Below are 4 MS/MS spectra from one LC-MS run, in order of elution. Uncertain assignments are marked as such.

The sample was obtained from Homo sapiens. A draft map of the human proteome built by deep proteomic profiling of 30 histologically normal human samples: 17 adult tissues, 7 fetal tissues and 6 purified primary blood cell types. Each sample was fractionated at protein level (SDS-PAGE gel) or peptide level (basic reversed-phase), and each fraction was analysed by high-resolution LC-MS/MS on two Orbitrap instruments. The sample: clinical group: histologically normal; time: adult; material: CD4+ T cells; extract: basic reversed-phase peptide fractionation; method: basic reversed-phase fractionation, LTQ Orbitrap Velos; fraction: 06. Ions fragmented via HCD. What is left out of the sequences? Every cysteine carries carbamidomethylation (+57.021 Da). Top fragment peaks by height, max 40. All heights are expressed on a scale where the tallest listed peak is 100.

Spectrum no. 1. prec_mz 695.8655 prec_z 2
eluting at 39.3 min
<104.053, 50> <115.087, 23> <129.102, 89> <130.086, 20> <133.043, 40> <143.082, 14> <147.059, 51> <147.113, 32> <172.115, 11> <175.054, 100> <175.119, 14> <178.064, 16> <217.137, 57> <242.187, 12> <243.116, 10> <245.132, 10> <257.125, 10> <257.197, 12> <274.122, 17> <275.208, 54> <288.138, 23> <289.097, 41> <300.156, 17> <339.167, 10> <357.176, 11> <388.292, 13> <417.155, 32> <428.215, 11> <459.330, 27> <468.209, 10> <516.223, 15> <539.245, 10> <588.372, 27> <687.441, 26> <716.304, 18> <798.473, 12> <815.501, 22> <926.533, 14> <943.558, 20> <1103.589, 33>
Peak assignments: 147.11 [y1+], 275.21 [y2+], 388.29 [y3+], 459.33 [y4+], 588.37 [y5+], 687.44 [y6+], 815.50 [y7+], 943.56 [y8+], 1103.59 [y9+], 175.05 [b1+], 288.14 [b2+], 129.10 [y1-H2O+], 130.09 [y1-NH3+], 257.20 [y2-H2O+], 798.47 [y7-NH3+], 926.53 [y8-NH3+], 147.06 [a1+], 242.19 [int(IK)], 257.13 [int(QQ)], 274.12 [int(IC)], 289.10 [int(CQ)], 300.16 [int(VEA)], 339.17 [int(QVE-H2O)], 357.18 [int(QVE)], 417.16 [int(CQQ)], 428.22 [int(QVEA)], 516.22 [int(CQQV)], 104.05 [imm M], 133.04 [imm C(cam)]
Sequences that fit:
1) (carb)-MICQQVEAIKK [99%]

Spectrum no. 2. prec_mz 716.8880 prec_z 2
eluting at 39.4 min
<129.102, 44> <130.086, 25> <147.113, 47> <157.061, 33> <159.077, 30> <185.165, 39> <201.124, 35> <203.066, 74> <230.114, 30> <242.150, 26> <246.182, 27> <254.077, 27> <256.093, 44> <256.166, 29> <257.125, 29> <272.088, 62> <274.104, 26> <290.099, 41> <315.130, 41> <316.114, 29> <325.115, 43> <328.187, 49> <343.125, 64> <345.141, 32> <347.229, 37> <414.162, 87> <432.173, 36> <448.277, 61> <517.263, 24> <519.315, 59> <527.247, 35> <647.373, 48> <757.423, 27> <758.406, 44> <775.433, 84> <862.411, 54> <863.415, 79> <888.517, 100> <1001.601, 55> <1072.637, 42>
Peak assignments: 147.11 [y1+], 246.18 [y2+], 347.23 [y3+], 448.28 [y4+], 519.32 [y5+], 647.37 [y6+], 775.43 [y7+], 888.52 [y8+], 1001.60 [y9+], 1072.64 [y10+], 203.07 [b2+], 290.10 [b3+], 432.17 [b5+], 129.10 [y1-H2O+], 130.09 [y1-NH3+], 757.42 [y7-H2O+], 758.41 [y7-NH3+], 272.09 [b3-H2O+], 343.13 [b4-H2O+], 414.16 [b5-H2O+], 527.25 [b6-H2O+], 159.08 [int(SA)], 201.12 [int(TV)], 230.11 [int(SAA)], 242.15 [int(IQ)], 256.09 [int(N(deam)SA-H2O)], 256.17 [int(AAL)], 257.13 [int(QQ)], 274.10 [int(N(deam)SA)], 345.14 [int(N(deam)SAA)]
Sequences that fit:
1) SN(deam)SAALIQQATTVK [99%]

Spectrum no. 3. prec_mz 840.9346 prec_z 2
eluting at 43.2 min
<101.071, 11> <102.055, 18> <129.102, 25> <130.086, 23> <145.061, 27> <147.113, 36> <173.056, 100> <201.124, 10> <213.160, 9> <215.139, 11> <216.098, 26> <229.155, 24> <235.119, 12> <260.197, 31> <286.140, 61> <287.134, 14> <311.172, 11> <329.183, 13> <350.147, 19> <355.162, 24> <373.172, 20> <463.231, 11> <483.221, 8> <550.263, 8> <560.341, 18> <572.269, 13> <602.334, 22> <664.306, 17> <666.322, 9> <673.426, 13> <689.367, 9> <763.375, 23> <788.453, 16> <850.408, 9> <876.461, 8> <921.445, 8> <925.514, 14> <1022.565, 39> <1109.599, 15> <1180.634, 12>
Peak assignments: 147.11 [y1+], 260.20 [y2+], 560.34 [y5+], 673.43 [y6+], 788.45 [y7+], 925.51 [y8+], 1022.57 [y9+], 1109.60 [y10+], 1180.63 [y11+], 173.06 [b1+], 286.14 [b2+], 373.17 [b3+], 572.27 [b5+], 129.10 [y1-H2O+], 130.09 [y1-NH3+], 689.37 [y13-H2O++], 355.16 [b3-H2O+], 483.22 [b4-H2O+], 145.06 [a1+], 201.12 [int(LS)], 213.16 [int(VL)], 216.10 [int(SQ)], 235.12 [int(PH)], 287.13 [int(SQA)], 311.17 [int(LSQ-H2O)], 329.18 [int(LSQ)], 350.15 [int(PHD)], 463.23 [int(PHDI)], 550.26 [int(PHDIS)], 664.31 [int(PHDISN)], 101.07 [imm Q], 102.06 [imm E]
Sequences that fit:
1) (carb)-ELSQASPHDISNVLK [99%]

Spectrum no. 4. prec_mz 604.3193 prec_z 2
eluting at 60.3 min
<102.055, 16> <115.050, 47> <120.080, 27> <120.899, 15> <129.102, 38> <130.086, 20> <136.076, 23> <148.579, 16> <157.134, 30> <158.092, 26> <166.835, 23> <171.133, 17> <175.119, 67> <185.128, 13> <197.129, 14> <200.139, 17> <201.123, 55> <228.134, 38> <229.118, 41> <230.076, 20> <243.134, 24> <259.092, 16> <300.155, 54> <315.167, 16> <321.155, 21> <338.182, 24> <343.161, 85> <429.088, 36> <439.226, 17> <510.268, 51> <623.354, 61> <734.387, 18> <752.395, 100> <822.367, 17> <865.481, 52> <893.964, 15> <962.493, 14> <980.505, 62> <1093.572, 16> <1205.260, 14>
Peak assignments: 175.12 [y1+], 338.18 [y2+], 439.23 [y3+], 510.27 [y4+], 623.35 [y5+], 752.40 [y6+], 865.48 [y7+], 980.51 [y8+], 115.05 [b1+], 228.13 [b2+], 343.16 [b3+], 158.09 [y1-NH3+], 321.16 [y2-NH3+], 734.39 [y6-H2O+], 962.49 [y8-H2O+], 200.14 [a2+], 315.17 [a3+], 157.13 [int(IA-CO)], 185.13 [int(IA)], 201.12 [int(LD-CO)], 229.12 [int(LD)], 243.13 [int(IE)], 102.06 [imm E], 136.08 [imm Y]
Sequences that fit:
1) (carb)-ALDIEIATYR [50%]
2) (carb)-ALDLEIATYR [50%]
Leucine and isoleucine cannot be told apart here.